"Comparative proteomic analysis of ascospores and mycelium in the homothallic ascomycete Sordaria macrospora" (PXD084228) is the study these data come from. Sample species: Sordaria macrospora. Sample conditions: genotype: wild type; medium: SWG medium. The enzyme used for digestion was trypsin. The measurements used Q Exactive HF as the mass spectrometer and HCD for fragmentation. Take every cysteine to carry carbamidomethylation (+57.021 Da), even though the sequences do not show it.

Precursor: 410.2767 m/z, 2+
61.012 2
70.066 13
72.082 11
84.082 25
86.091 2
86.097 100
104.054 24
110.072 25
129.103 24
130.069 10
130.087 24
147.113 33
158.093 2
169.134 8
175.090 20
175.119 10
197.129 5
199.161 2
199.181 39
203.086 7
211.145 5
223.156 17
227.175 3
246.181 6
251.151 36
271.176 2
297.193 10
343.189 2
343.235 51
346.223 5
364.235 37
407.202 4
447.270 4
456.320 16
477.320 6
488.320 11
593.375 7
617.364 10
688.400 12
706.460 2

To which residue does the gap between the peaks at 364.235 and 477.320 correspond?
Subtraction gives 113.085, which matches the residue mass of leucine or isoleucine (L/I) (113.084).

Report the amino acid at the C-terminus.
Lysine, K.

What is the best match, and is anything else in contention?
LLHLPVK
How sure: 99%
Alternative assignments: none close

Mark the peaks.
86.097 is immonium L/I | 343.235 is y3 | 199.181 is a2 | 364.235 is b3 | 251.151 is LH internal | 147.113 is y1 | 110.072 is immonium H | 84.082 is immonium K-17 | 130.087 is y1-17 | 129.103 is y1-18 | 223.156 is LH-28 internal | 456.320 is y4 | 70.066 is immonium P | 72.082 is immonium V | 297.193 is y5^2+ | 169.134 is PV-28 internal | 593.375 is y5 | 246.181 is y2 | 477.320 is b4 | 197.129 is PV internal | 346.223 is b3-18 | 211.145 is LP internal | 447.270 is HLPV internal | 227.175 is b2 | 706.460 is y6

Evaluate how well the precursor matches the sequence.
We calculate m/z 410.2762, so the error is +1.3 ppm.

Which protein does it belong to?
Metallo-beta-lactamase domain-containing protein (SMACR_07748, A0A8S8ZKY6), residues 363 to 369; it is shared, with other genes numbering 1.

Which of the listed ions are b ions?
b2, b3 and b4.